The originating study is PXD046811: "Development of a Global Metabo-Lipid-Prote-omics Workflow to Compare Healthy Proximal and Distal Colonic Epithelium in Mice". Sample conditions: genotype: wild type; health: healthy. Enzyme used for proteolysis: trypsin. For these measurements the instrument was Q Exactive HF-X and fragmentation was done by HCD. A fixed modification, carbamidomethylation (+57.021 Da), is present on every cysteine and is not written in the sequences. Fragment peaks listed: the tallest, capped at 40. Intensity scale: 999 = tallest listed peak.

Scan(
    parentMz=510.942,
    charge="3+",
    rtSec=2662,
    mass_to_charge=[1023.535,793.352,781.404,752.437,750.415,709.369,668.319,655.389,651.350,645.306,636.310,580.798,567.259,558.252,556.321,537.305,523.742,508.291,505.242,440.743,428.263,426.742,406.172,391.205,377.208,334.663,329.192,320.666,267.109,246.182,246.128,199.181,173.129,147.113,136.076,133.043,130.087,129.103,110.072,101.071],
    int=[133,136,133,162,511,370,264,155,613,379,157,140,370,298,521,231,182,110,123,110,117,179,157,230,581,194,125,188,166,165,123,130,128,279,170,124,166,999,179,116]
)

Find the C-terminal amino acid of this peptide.
Residue: lysine (K).

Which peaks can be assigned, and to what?
ion	m/z
y1	147.11
y2	246.18
y4	537.31
y5	651.35
y6	750.42
y8	1023.54
y9++	580.80
y11++	709.37
b4	508.29
b5	668.32
b5++	334.66
b6	781.40
b6++	391.21
b7++	440.74
y1-H2O	129.10
y1-NH3	130.09
y10-H2O++	636.31
int EH	267.11
int NYQ	406.17
int VNYQ	505.24
Q immonium	101.07
H immonium	110.07
C(cam) immonium	133.04
Y immonium	136.08

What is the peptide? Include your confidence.
  LKEHCIVNYQVK (confidence 0.99)

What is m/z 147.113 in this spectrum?
m/z 147.113 is assigned as y1, that is, the last residue (K), charge 1+.

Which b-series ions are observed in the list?
b4, b5, b6 and b7.